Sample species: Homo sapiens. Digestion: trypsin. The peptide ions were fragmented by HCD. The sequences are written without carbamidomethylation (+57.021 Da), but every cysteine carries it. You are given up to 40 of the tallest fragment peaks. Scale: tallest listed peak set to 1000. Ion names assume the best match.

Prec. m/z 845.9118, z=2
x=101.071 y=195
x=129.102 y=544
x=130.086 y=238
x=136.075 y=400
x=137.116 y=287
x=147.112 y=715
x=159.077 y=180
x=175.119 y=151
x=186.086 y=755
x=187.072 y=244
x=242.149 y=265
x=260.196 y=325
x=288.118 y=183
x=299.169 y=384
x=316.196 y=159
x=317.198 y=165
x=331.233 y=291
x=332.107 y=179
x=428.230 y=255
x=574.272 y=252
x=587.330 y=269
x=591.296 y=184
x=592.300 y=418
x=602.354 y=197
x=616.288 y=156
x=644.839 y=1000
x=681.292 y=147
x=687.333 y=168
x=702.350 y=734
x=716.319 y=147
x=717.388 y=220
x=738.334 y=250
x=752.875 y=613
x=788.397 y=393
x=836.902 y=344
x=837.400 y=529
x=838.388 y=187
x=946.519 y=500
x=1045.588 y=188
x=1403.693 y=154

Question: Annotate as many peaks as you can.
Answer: 147.112 = y_1, 260.196 = y_2, 331.233 = y_3, 602.354 = y_6, 946.519 = y_9, 1045.588 = y_10, 587.330 = y_11++, 644.839 = y_12++, 1403.693 = y_13, 702.350 = y_13++, 752.875 = y_14++, 788.397 = y_15++, 187.072 = b_2, 288.118 = b_3, 716.319 = b_14++, 129.102 = y_1-H2O, 130.086 = y_1-NH3, 159.077 = a_2, 836.902 = prec-H2O++, 837.400 = prec-NH3++, 332.107 = internal-TN[Deamidated]D, 101.071 = immonium Q

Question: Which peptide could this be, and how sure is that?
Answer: DATN[Deamidated]DQVTKDAAEAIK
Confidence: 0.98

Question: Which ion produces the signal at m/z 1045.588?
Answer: The ion observed at m/z 1045.588 is y_10. It represents the last 10 residues (VTKDAAEAIK), charge 1+.

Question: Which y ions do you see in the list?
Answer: y1, y2, y3, y6, y9, y10, y11, y12, y13, y14 and y15.

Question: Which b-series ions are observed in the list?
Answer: b2, b3 and b14.

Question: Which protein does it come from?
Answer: Isocitrate dehydrogenase [NADP] cytoplasmic (IDH1, O75874), residues 50 to 65.